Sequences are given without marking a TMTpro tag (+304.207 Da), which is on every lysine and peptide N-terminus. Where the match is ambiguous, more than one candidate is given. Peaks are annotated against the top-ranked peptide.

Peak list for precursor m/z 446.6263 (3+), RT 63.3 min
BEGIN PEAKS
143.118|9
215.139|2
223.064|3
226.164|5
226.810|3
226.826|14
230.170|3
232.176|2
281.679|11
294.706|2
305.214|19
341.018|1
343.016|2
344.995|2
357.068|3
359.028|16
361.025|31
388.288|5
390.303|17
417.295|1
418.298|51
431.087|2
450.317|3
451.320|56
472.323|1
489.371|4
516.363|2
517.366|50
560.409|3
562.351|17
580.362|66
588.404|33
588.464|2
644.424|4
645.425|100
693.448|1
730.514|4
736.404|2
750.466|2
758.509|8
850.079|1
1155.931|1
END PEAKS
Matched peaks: y1²⁺ (226.164); y2-H2O²⁺ (281.679); whole tag (305.214); a1 (390.303); b1 (418.298); y1 (451.320); a2 (489.371); b2 (517.366); a3 (560.409); y2-H2O (562.351); y2 (580.362); b3 (588.404); b4 (645.425); y3 (693.448); a5 (730.514); y4 (750.466); b5 (758.509)
Candidates:
  IVAGIEK: 40%
  LVAGLEK: 40%
  IVAGLEK: 15%

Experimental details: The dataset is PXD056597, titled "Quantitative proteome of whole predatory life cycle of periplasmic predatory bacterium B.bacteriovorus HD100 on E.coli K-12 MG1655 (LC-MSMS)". Organism of origin: Bdellovibrio bacteriovorus HD100. Sample conditions: strain: HD100 and K-12 MG1655; material: cell pellet; genotype: wild type; medium: Ca/HEPES buffer. Proteins were cut into peptides with trypsin. Data acquired on Orbitrap Fusion Lumos.